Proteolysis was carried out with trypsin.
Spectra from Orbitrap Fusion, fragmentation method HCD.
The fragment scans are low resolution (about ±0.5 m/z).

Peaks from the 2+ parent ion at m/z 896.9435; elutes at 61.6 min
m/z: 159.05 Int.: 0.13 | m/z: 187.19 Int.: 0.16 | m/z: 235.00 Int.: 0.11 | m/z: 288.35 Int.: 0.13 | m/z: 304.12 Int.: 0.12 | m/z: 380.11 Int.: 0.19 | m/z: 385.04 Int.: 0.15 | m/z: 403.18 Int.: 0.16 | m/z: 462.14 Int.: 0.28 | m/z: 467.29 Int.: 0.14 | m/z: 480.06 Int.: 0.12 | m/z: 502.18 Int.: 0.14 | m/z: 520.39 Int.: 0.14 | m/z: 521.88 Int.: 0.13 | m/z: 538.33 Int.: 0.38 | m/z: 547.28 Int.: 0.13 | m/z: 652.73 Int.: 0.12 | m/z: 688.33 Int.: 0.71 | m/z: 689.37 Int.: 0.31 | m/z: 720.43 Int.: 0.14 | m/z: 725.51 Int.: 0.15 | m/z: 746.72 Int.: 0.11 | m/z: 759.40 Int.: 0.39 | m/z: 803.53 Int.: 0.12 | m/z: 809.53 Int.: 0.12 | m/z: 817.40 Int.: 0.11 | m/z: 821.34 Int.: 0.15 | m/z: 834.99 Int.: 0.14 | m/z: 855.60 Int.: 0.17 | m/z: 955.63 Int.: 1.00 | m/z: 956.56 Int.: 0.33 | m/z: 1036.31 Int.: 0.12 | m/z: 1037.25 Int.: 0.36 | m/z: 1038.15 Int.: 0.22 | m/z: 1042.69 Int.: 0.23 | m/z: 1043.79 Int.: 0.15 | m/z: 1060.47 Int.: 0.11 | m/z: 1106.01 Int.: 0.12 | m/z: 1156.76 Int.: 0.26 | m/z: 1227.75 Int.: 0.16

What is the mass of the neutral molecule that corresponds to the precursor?
1791.872 Da, obtained as 2 × (m/z − 1.00728).

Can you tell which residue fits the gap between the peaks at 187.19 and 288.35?
gap=101.16; residue=threonine (T); residue mass=101.05

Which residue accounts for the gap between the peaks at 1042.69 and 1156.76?
Peak-to-peak difference 114.07; matches asparagine (N), residue mass 114.04.

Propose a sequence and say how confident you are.
VSTDYANSPVAPEAMLK
Confidence in the match: 0.99

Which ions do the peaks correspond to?
159.05 (a2), 187.19 (b2), 288.35 (b3), 403.18 (b4), 462.14 (y4), 521.88 (y10^2), 538.33 (a5), 688.33 (y6), 689.37 (y6 M+1), 759.40 (y7), 821.34 (b8-NH3), 955.63 (y9), 956.56 (y9 M+1), 1042.69 (y10), 1043.79 (y10 M+1), 1156.76 (y11), 1227.75 (y12)

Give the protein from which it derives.
Cell division coordinator CpoB (ybgF, A0AAX3WMS9), residues 278 to 294; number of other genes with the same peptide: 1.

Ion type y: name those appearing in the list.
y4, y6, y7, y9, y10, y11 and y12.